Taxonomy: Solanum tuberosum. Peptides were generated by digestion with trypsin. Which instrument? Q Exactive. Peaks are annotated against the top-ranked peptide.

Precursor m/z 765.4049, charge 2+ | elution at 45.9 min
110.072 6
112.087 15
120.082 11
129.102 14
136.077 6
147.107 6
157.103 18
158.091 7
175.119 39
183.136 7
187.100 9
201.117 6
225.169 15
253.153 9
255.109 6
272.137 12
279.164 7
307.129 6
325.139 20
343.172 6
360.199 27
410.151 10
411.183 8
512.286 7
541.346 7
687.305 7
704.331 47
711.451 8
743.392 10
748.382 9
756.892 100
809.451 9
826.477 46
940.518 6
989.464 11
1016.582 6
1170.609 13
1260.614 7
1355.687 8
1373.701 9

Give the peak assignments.
| m/z | ion |
|---|---|
| 175.119 | y1+ |
| 360.199 | y3+ |
| 704.331 | y6+ |
| 989.464 | y9+ |
| 1260.614 | y12+ |
| 1373.701 | y13+ |
| 541.346 | b5+ |
| 711.451 | b7+ |
| 826.477 | b8+ |
| 940.518 | b9+ |
| 1170.609 | b11+ |
| 1355.687 | b13+ |
| 158.091 | y1-NH3+ |
| 272.137 | y2-NH3+ |
| 343.172 | y3-NH3+ |
| 687.305 | y6-NH3+ |
| 809.451 | b8-NH3+ |
| 512.286 | b10-H2O++ |
| 756.892 | precursor-NH3++ |
| 112.087 | immonium R-NH3 |

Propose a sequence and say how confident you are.
1. RLASIGLDNTEANR [confident, 99%]